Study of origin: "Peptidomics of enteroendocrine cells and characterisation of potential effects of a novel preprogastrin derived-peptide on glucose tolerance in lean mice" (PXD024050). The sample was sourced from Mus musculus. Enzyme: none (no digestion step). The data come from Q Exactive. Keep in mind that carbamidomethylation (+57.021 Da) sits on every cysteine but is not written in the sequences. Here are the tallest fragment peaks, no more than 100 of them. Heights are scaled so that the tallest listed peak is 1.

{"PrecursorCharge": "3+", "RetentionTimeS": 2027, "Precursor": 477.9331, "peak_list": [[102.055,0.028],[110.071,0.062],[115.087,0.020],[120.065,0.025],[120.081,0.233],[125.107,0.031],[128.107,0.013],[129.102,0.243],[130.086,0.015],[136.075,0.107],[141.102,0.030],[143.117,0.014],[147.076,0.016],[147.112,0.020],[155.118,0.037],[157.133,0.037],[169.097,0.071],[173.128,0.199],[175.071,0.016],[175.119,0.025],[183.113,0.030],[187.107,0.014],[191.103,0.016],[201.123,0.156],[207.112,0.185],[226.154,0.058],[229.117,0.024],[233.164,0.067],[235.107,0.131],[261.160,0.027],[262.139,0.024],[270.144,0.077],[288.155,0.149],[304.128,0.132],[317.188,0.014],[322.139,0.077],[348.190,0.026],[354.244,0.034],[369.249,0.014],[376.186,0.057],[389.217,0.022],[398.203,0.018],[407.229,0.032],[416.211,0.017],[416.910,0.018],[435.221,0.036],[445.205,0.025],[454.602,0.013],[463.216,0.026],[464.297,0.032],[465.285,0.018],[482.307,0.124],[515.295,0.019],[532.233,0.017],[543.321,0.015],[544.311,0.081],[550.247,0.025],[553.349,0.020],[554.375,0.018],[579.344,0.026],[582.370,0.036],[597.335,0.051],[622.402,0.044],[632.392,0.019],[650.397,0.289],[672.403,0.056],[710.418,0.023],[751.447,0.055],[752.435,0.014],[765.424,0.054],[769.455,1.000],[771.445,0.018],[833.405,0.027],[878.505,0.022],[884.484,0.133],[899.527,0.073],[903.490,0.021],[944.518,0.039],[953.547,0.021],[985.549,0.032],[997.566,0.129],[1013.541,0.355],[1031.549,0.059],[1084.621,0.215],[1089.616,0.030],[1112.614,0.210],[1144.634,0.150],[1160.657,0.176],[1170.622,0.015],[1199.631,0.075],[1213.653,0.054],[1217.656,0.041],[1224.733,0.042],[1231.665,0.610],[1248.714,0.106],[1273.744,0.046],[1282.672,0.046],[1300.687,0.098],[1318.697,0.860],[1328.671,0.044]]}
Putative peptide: EVHLTPAVPSLPAT
P(correct): 80%
Neutral mass: 1430.777 Da
Peak identities: 102.055 a1, 110.071 imm H, 120.065 y1, 191.103 y2, 201.123 a2, 229.117 b2, 270.144 y3-18, 288.155 y3, 944.518 b9, 1013.541 b10-18, 1031.549 b10, 1144.634 b11